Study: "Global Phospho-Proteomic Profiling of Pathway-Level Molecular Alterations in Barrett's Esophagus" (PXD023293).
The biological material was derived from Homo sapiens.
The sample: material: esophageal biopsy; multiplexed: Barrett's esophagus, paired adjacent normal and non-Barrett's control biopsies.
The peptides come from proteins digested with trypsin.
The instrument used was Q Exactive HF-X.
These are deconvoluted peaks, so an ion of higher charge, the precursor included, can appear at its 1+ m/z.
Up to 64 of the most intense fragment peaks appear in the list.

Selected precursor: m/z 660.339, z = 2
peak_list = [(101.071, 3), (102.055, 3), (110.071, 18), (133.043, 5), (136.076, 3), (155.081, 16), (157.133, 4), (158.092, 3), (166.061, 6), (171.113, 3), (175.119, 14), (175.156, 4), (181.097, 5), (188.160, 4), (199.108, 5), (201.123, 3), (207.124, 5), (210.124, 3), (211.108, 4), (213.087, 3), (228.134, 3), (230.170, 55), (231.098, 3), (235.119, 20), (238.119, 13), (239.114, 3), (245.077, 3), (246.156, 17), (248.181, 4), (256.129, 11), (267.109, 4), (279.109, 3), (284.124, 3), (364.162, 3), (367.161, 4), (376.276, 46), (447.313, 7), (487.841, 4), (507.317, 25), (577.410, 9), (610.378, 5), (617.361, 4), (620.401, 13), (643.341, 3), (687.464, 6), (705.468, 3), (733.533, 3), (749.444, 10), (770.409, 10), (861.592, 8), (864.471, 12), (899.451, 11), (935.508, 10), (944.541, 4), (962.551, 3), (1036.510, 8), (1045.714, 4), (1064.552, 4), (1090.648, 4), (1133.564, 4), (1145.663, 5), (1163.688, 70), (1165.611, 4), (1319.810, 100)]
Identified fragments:
  376.276 y1 +K(+229.16)
  507.317 y2 +M
  620.401 y3 +L
  749.444 y4 +E
  864.471 y5 +D
  935.508 y6 +A
  1064.552 y7 +E
  155.081 b2 +GP
  256.129 b3 +T
  238.119 b3-H2O
  367.161 b4-H2O
  228.134 a3
  102.055 imm(E)
  230.170 intact tag
Sequences that fit:
  GPTEADELMK(+229.16): high
Modified residues: a TMT 6/10/11-plex tag on K10 | Formula: C53[13C]4H95N12[15N]O20S | Calculated monoisotopic mass: 1318.6642 Da | Explained intensity: 34% | Backbone bonds with an ion: 8 of 9 | Taxon: Homo sapiens | Precursor neutral mass: 1318.663 Da